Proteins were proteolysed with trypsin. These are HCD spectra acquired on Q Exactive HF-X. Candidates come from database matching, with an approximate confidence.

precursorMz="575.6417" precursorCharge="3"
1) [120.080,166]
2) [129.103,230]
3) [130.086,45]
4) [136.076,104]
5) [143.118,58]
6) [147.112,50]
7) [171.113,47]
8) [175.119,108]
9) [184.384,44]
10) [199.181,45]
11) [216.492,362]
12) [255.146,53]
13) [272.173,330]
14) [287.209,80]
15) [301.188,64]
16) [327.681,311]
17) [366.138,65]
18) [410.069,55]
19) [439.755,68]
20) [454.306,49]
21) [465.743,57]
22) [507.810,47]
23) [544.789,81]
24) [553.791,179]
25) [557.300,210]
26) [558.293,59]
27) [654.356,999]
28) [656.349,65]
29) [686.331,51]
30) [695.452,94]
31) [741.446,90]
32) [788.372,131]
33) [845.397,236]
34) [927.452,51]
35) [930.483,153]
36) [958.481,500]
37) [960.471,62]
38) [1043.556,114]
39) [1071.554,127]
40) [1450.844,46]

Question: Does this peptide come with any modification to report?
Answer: No modifications to list.

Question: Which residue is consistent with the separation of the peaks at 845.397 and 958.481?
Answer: Difference 113.084, in line with leucine or isoleucine (L/I) (residue mass 113.084).

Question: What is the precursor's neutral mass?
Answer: Computed: 1723.903 Da. Method: (m/z − 1.00728) × 3.

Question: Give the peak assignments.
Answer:
  175.12 y1
  272.17 y2
  557.30 y5
  654.36 y6
  327.68 y6 2+
  656.35 y12 2+
  171.11 b2
  788.37 b7
  845.40 b8
  958.48 b9
  1071.55 b10
  255.15 y2-NH3
  143.12 a2
  930.48 a9

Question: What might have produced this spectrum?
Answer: GIRSQMDGLIPGVEPR
Probability correct: 99%

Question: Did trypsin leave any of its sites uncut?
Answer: Yes, 1; the enzyme did not cut after R3.